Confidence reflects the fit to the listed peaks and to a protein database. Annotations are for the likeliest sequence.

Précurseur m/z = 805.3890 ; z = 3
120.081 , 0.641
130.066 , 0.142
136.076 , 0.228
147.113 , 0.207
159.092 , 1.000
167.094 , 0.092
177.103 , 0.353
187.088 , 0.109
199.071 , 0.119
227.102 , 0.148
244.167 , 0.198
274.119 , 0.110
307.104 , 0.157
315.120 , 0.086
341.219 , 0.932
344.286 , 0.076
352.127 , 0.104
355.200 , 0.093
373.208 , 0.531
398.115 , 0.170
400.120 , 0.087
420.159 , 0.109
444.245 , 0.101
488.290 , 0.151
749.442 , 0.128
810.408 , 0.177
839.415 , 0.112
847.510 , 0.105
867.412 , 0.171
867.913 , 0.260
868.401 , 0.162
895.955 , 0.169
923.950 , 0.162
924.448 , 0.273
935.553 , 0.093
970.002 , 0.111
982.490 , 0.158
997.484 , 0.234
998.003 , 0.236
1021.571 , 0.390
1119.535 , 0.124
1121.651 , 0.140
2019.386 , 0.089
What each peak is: 147.113 [y1]; 373.208 [y3]; 444.245 [y4]; 810.408 [y7]; 982.490 [y9]; 867.412 [y15++]; 923.950 [y16++]; 997.484 [y17++]; 130.066 [y2-NH3++]; 355.200 [y3-H2O]; 227.102 [PE internal]; 274.119 [SW internal]; 120.081 [imm F]; 159.092 [imm W]; 867.913 [y15++ isotope]; 924.448 [y16++ isotope]
Proposed peptides:
* FSWFID(+57.02)DVEVHTAQTHAPEK (prob. 0.10)
* FSWFIDD(+57.02)VEVHTAQTHAPEK (prob. 0.10)
* FSWFIDDVE(+57.02)VHTAQTHAPEK (prob. 0.10)

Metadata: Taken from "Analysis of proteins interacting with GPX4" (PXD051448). The sample was prepared from Homo sapiens. Experimental condition: strain: A375; material: cell lysate; genotype: empty vector; extract: anti-Flag immunoprecipitation. Peptides were generated by digestion with trypsin. Note that the data were acquired on LTQ Orbitrap with HCD fragmentation.